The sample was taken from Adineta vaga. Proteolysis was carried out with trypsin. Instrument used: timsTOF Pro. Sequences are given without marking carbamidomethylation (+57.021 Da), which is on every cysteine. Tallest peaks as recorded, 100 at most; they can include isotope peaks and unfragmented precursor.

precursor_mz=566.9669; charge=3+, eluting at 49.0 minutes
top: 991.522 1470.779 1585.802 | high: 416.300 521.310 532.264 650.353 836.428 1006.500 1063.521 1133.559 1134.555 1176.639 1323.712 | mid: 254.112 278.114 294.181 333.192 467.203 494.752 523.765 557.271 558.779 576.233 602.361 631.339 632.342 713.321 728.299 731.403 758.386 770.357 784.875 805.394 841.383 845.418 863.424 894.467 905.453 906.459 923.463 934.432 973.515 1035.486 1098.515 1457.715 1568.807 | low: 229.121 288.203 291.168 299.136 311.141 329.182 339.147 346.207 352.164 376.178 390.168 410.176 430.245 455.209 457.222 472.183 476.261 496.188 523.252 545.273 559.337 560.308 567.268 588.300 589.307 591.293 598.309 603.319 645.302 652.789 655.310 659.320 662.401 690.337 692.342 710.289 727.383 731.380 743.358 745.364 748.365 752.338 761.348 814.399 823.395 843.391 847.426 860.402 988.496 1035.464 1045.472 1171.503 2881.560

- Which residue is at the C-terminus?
  K, that is, lysine.

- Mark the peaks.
  y3 +LRK (416.300) | y5 +AD (602.361) | y6 +E (731.403) | y7 +Y (894.467) | y8 +P (991.522) | y9++ +K (560.308) | y10 +G (1176.639) | y11 +F (1323.712) | y12 +F (1470.779) | y13 +D (1585.802) | b2 +LD (229.121) | b4 +FF (523.252) | y8-H2O (973.515) | y12-NH3++ (727.383) | b12-NH3++ (690.337) | internal FGK (333.192) | internal FFG (352.164) | internal PYE (390.168) | internal FGKP (430.245) | internal PYEAD (576.233)

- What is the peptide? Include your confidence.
  - LDFFGKPYEADLRK, probability 99%

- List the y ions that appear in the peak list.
  y3, y5, y6, y7, y8, y9, y10, y11, y12 and y13.